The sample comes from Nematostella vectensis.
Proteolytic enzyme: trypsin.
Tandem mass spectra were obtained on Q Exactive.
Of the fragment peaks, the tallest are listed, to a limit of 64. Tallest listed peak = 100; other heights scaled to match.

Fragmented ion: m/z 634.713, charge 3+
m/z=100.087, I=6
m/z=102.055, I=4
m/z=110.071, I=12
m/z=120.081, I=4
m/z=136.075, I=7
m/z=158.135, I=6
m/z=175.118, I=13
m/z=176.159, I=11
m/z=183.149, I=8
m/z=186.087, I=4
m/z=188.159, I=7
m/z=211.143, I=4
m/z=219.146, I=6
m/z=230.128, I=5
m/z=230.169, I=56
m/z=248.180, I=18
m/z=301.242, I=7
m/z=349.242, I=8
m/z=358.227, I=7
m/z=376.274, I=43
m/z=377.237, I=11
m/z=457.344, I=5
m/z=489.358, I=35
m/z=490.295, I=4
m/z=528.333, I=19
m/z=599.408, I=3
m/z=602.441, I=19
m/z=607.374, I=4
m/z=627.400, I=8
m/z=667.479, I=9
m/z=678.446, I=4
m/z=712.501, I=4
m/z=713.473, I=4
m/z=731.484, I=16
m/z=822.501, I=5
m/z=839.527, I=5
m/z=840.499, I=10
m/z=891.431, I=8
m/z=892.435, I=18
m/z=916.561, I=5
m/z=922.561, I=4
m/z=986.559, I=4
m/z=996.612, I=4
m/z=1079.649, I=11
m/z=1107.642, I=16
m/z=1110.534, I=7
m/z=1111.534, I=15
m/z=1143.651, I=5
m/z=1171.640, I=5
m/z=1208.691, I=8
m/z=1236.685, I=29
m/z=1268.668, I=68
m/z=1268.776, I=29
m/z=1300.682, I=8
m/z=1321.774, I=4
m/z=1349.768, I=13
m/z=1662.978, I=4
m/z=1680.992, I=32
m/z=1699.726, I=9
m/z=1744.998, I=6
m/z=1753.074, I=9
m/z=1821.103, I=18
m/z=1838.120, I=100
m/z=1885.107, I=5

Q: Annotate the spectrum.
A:
imm. E 102.055
cleaved tag 230.169
a1 301.242
y1 376.274
a2 457.344
y2 489.358
y3 602.441
b4-NH3 678.446
y4-H2O 713.473
y4 731.484
b6-NH3 822.501
b6 839.527
y6 916.561
b7-CH4SO 922.561
b7 986.559
b9-CH4SO 1107.642
a9 1143.651
b9 1171.640
b10-CH4SO 1236.685
b10 1300.682
b11-CH4SO 1349.768

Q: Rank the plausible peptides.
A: (+229.16)-VRPISGM(+15.99)GQELLK(+229.16) 0.99

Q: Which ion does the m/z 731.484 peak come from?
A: That peak, m/z 731.484, is y4: the last 4 residues (ELLK), charge 1+.

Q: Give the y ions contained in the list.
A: y1, y2, y3, y4 and y6.

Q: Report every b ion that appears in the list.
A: b6, b7, b9 and b10.

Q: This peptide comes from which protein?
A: SH2 domain-containing protein (NEMVEDRAFT_v1g80195, A7RFH8), residues 116 to 128.